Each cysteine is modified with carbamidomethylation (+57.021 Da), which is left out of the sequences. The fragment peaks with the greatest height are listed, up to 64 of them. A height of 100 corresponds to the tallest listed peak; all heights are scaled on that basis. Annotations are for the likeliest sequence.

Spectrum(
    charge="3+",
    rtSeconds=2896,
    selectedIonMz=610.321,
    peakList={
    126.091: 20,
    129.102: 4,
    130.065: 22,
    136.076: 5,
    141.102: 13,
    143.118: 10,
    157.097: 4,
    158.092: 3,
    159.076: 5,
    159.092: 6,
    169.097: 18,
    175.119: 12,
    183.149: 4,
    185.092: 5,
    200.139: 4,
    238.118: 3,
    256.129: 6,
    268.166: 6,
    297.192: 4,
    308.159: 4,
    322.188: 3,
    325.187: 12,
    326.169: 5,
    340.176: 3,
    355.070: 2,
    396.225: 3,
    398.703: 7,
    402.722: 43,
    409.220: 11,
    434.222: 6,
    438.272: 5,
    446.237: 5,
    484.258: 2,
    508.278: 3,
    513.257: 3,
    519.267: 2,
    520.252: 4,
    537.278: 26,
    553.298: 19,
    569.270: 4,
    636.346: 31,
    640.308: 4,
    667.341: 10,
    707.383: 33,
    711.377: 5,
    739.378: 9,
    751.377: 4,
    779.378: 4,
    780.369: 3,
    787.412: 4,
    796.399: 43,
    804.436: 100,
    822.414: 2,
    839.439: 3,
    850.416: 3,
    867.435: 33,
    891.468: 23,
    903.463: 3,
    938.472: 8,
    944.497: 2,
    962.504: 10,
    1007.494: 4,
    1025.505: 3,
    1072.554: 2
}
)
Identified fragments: 136.08 (imm Y), 158.09 (y1-NH3), 159.08 (internal AS), 175.12 (y1), 200.14 (a2), 402.72 (y7++), 434.22 (b7++), 446.24 (y8++), 513.26 (b9++), 537.28 (y10-H2O++), 779.38 (b14++), 787.41 (y7-NH3), 804.44 (y7), 867.44 (b7), 891.47 (y8), 938.47 (b8), 944.50 (y9-H2O), 962.50 (y9), 1007.49 (b9-H2O), 1025.51 (b9)
Interpretation: INVHHHEASGGRYVPR, likely, 70%
Neutral mass: 1827.941 Da

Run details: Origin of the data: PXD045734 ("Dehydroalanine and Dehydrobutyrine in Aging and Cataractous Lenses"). Sample from Homo sapiens. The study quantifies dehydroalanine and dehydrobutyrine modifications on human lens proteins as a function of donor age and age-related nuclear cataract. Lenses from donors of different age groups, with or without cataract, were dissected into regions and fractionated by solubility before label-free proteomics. Experimental condition: material: lens fiber cells; extract: urea-insoluble fraction; lens region: inner nucleus. The enzyme used for digestion was trypsin. These are HCD spectra acquired on Q Exactive.